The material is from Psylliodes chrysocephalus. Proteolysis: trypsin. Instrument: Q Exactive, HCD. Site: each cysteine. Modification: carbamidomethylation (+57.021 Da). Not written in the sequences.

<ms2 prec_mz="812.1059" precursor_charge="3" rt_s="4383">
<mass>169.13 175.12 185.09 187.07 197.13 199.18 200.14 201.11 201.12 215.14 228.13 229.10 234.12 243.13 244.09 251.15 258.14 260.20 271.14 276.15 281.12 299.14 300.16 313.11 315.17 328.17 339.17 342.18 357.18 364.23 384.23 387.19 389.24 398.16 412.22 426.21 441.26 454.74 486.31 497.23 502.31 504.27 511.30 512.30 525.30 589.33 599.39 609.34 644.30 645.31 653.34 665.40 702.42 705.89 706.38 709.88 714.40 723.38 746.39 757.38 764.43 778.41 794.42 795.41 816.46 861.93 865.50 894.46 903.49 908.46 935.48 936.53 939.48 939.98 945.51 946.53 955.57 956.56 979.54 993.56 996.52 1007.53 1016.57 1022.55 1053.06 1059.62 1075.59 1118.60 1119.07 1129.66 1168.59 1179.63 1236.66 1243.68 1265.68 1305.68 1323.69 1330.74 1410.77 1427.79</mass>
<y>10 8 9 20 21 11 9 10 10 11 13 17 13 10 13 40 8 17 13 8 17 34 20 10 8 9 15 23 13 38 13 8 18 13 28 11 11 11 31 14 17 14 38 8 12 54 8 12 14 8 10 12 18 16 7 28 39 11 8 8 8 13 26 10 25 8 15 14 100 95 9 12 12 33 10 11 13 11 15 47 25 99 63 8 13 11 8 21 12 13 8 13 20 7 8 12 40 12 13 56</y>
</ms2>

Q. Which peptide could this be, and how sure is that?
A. LHIFPDANVPSNLLSNISNQIK (99%)

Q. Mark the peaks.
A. [(169.13, "int. VP-CO"), (185.09, "int. PS"), (187.07, "int. DA"), (197.13, "int. VP"), (200.14, "int. NL-CO"), (201.12, "int. LS"), (228.13, "int. NL"), (251.15, "b2"), (260.20, "y2"), (281.12, "int. PSN-H2O"), (299.14, "int. PSN"), (315.17, "int. SNL"), (364.23, "b3"), (412.22, "int. PSNL"), (454.74, "b8²⁺"), (497.23, "int. PDANV"), (504.27, "b9²⁺"), (511.30, "b4"), (525.30, "int. PSNLL"), (589.33, "y5"), (653.34, "b12²⁺"), (702.42, "y6"), (705.89, "y13-NH3²⁺"), (709.88, "b13²⁺"), (714.40, "y13²⁺"), (723.38, "b6"), (794.42, "b7"), (816.46, "y7"), (903.49, "y8"), (908.46, "b8"), (979.54, "a9"), (1007.53, "b9"), (1016.57, "y9"), (1129.66, "y10"), (1305.68, "b12"), (1330.74, "y12"), (1410.77, "y13-NH3"), (1427.79, "y13")]

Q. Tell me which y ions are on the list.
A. y2, y5, y6, y7, y8, y9, y10, y12 and y13.

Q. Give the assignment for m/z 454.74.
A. The peak at m/z 454.74 is the ion b8²⁺, which here means the first 8 residues (LHIFPDAN), charge 2+.

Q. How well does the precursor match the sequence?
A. The error is -2.4 ppm relative to the theoretical m/z of 812.1078.

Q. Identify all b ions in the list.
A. b2, b3, b4, b6, b7, b8, b9, b12 and b13.